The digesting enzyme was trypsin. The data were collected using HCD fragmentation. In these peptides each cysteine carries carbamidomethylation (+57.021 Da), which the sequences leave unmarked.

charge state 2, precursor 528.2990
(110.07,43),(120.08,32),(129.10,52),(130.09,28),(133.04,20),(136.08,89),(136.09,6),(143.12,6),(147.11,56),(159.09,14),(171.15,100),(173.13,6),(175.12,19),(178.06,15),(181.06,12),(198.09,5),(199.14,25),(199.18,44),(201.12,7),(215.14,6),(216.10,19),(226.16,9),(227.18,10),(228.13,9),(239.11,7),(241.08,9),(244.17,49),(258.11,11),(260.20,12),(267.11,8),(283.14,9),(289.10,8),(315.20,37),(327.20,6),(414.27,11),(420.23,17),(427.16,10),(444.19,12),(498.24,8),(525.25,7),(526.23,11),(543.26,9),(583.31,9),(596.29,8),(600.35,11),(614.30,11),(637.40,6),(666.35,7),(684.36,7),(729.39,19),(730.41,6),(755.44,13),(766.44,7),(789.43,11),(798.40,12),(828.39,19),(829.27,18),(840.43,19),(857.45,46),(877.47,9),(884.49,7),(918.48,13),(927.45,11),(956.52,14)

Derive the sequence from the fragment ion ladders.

The precursor, m/z 528.2990 with charge state 2+, has neutral mass 1054.583 Da.

y ladder as read from the C-terminus, with water plus a proton (19.018) as the base:
y1 147.11: +128.09 = K
y2 244.17: +97.06 = P
y3 315.20: +71.03 = A
y4 414.27: +99.07 = V
y5 600.35: +186.08 = W
y6 729.39: +129.04 = E
y7 857.45: +128.06 = Q
y8 956.52: +99.07 = V
Between the last y ion and the whole peptide (MH+): 99.07 = V

b series, N-terminal residue first, counted from a proton (1.007):
b2 199.14: +198.13 = maybe V + V
b3 327.20: +128.06 = Q

With a calculated mass of 1054.581 Da, VVQEWVAPK is the matched peptide.

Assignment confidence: 0.99
What each peak is:
129.10 → y1-H2O
130.09 → y1-NH3
147.11 → y1
159.09 → immonium W
171.15 → a2
199.14 → b2
226.16 → y2-H2O
244.17 → y2
315.20 → y3
327.20 → b3
414.27 → y4
420.23 → y7-H2O++
444.19 → QEW internal
543.26 → VQEW internal
600.35 → y5
729.39 → y6
840.43 → y7-NH3
857.45 → y7
956.52 → y8